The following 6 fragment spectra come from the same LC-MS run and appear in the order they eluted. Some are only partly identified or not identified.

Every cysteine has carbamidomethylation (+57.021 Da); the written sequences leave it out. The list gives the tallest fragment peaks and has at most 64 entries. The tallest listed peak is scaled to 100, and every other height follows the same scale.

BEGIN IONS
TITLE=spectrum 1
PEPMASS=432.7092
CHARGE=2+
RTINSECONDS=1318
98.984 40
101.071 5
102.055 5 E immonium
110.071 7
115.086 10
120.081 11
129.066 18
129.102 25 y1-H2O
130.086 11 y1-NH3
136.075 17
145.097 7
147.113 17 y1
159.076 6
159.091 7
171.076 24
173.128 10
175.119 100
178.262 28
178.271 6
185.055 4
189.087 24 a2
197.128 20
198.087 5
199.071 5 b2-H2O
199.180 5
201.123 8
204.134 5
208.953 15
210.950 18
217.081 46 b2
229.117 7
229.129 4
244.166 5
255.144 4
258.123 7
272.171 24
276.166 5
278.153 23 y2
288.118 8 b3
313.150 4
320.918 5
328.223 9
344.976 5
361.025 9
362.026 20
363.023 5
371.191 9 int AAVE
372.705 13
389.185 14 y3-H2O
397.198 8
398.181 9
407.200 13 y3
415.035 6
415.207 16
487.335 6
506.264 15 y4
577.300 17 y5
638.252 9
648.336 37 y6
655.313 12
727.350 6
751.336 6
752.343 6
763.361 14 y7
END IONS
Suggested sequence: TDAAVEMK (99%)

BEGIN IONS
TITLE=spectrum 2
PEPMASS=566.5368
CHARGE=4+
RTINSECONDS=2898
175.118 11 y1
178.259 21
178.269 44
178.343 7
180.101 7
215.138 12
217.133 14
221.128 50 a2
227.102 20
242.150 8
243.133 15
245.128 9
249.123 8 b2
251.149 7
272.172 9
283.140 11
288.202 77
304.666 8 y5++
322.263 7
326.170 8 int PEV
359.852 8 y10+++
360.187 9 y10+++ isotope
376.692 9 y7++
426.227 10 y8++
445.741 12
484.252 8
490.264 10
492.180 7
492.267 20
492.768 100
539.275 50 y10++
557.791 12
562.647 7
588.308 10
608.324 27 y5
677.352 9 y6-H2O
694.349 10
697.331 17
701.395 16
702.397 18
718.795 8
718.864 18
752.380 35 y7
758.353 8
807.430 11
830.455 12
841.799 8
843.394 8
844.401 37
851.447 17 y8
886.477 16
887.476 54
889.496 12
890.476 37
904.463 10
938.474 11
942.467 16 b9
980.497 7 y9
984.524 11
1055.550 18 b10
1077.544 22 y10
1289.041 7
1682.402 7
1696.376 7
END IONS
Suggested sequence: TFTGEHVVALMPEVGSPQHAR (90%)
Likely also present: FPGQLNADLR (2+, m/z 565.80): b2 245.128, y2 288.202, y5 588.308, y6 701.395, b8 843.394, y8 886.477

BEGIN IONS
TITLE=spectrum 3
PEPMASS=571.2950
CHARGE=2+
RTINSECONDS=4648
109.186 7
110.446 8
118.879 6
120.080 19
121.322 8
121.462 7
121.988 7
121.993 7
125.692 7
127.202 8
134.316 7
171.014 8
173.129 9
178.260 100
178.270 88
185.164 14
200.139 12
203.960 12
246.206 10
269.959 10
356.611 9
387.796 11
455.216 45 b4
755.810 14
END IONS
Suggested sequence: [Gln->pyro-Glu]-QKSQDSLPQK (60%); else another sequence or form (40%)

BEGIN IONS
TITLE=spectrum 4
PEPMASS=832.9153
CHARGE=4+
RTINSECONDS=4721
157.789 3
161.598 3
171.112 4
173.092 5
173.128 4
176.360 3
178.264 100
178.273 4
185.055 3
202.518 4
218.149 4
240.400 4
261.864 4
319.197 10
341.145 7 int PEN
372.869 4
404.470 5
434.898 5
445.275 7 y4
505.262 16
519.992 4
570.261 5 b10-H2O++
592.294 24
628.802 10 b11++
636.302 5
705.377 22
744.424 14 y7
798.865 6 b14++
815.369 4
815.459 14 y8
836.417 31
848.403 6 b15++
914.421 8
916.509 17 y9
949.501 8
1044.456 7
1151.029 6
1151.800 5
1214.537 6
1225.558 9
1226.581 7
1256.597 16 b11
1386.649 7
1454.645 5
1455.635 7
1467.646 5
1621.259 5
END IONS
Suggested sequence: KKEPVEDDESVPENVLNFDDLTADALANLK (60%); else another sequence or form (40%)
Likely also present: AEGSDVANAVLDGADCIMLSGETAK (3+, m/z 832.05): y2 218.149, y3 319.197, y5 505.262, y6 592.294, y7 705.377, y8 836.417, b10 914.421, y9 949.501, y14 1467.646

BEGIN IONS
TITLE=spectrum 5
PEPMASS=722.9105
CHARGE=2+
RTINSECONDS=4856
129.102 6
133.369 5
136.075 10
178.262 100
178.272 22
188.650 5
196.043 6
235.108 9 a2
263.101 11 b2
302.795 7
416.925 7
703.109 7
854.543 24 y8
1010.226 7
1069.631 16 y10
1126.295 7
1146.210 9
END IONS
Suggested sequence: DFLSQPSLGLLVR (90%)

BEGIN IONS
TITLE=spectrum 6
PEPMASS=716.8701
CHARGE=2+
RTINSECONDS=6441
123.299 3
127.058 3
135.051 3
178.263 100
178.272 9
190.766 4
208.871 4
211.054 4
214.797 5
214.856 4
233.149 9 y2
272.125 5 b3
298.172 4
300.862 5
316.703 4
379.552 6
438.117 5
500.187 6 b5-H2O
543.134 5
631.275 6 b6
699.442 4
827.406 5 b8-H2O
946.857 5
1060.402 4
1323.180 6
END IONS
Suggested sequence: DGVMDLLTQVQTI (90%)

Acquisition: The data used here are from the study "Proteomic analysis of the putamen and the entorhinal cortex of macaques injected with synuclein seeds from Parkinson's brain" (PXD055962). Sample details: organism: Papio (baboon). Proteins were proteolysed with trypsin. Instrument and fragmentation method: Orbitrap Fusion Lumos, HCD.